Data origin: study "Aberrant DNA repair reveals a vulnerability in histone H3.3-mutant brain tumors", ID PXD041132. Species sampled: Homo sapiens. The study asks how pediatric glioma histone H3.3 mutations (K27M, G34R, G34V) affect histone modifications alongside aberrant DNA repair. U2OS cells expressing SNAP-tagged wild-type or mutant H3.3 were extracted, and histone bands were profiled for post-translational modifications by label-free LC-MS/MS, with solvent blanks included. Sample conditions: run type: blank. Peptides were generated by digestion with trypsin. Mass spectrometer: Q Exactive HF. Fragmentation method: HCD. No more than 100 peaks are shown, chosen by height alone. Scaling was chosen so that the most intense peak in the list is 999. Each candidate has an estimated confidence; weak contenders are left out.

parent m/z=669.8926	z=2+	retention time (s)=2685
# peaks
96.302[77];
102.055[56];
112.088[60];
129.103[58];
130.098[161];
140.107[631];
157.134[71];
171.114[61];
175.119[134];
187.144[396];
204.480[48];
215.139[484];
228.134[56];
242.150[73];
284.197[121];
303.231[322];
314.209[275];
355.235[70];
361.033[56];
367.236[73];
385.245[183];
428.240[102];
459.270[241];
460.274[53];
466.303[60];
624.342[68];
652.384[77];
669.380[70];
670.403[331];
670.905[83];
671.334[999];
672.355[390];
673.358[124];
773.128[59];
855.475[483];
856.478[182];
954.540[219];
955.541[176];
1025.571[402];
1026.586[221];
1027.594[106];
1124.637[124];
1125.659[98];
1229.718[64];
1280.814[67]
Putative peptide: TLVAVK[+56.0262]PDGVQR
Probability: 0.85
Alternative assignments: none of these - 0.15
PTMs: propionylation on K6
Elemental formula: C59H103N17O18
Calculated monoisotopic mass: 1337.7667 Da
Matched intensity: 48%
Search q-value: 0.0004
From protein: Nucleoside diphosphate kinase, mitochondrial (NME4, O00746)
Taxon: Homo sapiens
Order not fixed by the main ion series: T1-L2, K6-D8, G9-Q11
Annotation: imm(R-NH3) = 112.09 | int(VA) = 171.11 | y1 = 175.12 | a2 = 187.14 | b2 = 215.14 | int(VQ) = 228.13 | int(VK[+56.0262]) = 284.20 | b3 = 314.21 | int(AVK[+56.0262]) = 355.24 | b4-H2O = 367.24 | b4 = 385.25 | y7 2+ = 428.24 | y4 = 459.27 | y4 isotope = 460.27 | b5-H2O = 466.30 | y7 = 855.48 | y7 isotope = 856.48 | y8 = 954.54 | y8 isotope = 955.54 | y9 = 1025.57 | y10 = 1124.64